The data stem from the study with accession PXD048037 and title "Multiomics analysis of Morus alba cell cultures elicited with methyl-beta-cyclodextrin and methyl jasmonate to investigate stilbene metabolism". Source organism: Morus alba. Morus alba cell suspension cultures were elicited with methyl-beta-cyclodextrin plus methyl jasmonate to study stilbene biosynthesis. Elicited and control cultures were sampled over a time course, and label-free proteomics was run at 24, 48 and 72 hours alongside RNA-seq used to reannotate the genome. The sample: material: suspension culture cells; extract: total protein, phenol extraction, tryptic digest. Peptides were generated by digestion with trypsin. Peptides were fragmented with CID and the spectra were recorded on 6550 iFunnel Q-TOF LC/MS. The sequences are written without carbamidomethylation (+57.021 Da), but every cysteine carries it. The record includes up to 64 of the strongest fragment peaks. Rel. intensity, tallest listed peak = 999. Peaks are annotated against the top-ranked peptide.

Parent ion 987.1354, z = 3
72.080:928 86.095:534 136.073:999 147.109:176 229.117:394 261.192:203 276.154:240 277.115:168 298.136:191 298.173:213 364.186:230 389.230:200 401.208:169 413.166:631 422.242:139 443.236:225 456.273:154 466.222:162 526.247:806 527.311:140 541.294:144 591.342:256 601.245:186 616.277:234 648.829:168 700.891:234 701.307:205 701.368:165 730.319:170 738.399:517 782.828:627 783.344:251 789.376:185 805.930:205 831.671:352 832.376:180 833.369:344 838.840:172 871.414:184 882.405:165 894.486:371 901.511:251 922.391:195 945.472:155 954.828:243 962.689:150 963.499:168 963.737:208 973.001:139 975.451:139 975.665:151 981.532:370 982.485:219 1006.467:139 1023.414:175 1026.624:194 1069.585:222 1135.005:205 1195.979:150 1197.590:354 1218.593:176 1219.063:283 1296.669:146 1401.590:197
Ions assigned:
y2 276.154
y3 389.230
y5 591.342
y6 738.399
y8 894.486
y9 981.532
y11 1197.590
y12 1296.669
y12(2+) 648.829
b4 413.166
b5 526.247
b13 1401.590
y9-H2O 963.499
y16-NH3(2+) 871.414
internal VE 229.117
internal PAE 298.136
imm(V) 72.080
imm(L/I) 86.095
imm(Y) 136.073
Possible sequences:
#1 DPAEIPWGDYGAEYVVESSGVFTTIEK [90%]
Chemical formula: C135H195N29O46; Explained intensity: 45%; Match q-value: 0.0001